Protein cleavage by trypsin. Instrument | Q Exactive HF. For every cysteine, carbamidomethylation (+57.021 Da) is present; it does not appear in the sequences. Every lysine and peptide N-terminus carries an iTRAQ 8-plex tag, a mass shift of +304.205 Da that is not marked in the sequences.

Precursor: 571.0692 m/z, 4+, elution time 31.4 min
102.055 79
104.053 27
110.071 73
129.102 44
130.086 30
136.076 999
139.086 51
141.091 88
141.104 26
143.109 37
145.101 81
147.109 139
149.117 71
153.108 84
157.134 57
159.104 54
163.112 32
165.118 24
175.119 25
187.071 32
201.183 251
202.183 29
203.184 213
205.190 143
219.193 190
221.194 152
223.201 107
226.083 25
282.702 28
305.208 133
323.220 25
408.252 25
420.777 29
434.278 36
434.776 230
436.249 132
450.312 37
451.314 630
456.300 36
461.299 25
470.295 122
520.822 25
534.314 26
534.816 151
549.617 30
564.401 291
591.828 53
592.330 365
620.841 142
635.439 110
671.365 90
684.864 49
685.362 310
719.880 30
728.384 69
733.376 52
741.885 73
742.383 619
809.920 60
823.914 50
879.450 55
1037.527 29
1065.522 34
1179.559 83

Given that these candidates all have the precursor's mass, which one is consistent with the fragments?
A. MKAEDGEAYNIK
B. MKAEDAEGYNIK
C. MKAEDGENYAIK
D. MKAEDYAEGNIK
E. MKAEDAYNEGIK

Pick C, MKAEDGENYAIK.

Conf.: 0.99
Ions assigned: y1 +K at 451.31 | y2 +I at 564.40 | y2++ at 282.70 | y3 +A at 635.44 | b1 +M at 436.25 | b2++ +K at 434.78 | b3++ +A at 470.30 | b4++ +E at 534.82 | b5++ +D at 592.33 | b6++ +G at 620.84 | b7++ +E at 685.36 | b8++ +N at 742.38 | b9++ +Y at 823.91 | b8-H2O++ at 733.38 | a1 at 408.25 | internal GE at 187.07 | Imm-E at 102.06 | Imm-M at 104.05 | Imm-Y at 136.08 | intact tag at 305.21